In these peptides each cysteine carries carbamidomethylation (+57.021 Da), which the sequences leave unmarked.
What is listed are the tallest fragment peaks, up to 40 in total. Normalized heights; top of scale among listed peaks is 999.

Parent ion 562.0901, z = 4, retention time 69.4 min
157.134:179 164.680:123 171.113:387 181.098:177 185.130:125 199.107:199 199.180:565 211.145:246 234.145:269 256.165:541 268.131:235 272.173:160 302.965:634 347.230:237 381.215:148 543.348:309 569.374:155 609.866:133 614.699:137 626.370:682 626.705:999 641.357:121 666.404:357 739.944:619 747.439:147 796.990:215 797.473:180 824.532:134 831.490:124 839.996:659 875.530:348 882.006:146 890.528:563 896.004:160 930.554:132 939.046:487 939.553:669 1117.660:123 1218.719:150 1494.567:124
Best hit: AAILPTSIFLTNKKGFPVLSK - 99%
Modified residues: none; Chemical formula: C107H177N25O27; Calculated mass: 2244.3246 Da; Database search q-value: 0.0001; Species: Homo sapiens
Ion assignments:
626.71 → y17^3 isotope
626.37 → y17^3
939.55 → y17^2 isotope
840.00 → y15^2
739.94 → y13^2
890.53 → y16^2
256.17 → b3
939.05 → y17^2
171.11 → int PT-CO
666.40 → y12^2
875.53 → y8
543.35 → y5
234.15 → y2
211.15 → int LP
347.23 → y3
199.11 → int PT
157.13 → int AI-CO
181.10 → int PT-H2O
1218.72 → y11
747.44 → y7
882.01 → y16-NH3^2
609.87 → y11^2
185.13 → int AI
831.49 → y15-NH3^2
1117.66 → y10

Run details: In terms of species, the sample is from Homo sapiens. Sample conditions: strain: HEK293; material: cells; extract: FLAG immunoprecipitation. The proteins had been digested by trypsin. Instrument: Q Exactive HF, HCD.